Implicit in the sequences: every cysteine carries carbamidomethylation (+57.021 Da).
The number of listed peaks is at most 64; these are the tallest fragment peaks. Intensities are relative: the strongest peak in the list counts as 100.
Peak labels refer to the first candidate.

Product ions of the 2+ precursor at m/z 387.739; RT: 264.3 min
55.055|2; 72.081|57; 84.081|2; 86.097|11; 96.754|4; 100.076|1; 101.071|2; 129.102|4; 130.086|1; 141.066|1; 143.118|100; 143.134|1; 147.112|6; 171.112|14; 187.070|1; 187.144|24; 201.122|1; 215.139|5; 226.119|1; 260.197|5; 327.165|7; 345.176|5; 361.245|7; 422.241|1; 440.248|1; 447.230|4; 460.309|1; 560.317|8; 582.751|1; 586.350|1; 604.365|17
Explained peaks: 147.112 y1, 260.197 y2, 361.245 y3, 460.309 y4, 604.365 y6, 171.112 b2, 129.102 y1-H2O, 130.086 y1-NH3, 586.350 y6-H2O, 143.118 a2, 187.144 int. TL-CO, 201.122 int. VT, 215.139 int. TL, 345.176 int. GSVT, 72.081 immonium V, 84.081 immonium K-NH3, 86.097 immonium L/I
Peptide: AVGSVTLK
Chance of being right: 0.98
Elemental formula: C34H63N9O11 | Theoretical neutral mass: 773.4647 Da | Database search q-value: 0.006 | From protein: MAGUK p55 subfamily member 2 (TRIADDRAFT_63748, B3RRY4) | Order taken from the database: A1-V2, G3-S4

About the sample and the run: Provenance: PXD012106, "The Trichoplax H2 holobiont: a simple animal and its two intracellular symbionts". Taxon: Trichoplax sp. H2. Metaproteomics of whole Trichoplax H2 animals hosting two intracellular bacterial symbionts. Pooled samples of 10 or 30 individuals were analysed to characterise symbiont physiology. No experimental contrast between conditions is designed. Experimental condition: material: whole animals. For digestion, trypsin was used. Spectra from Q Exactive, fragmentation method HCD.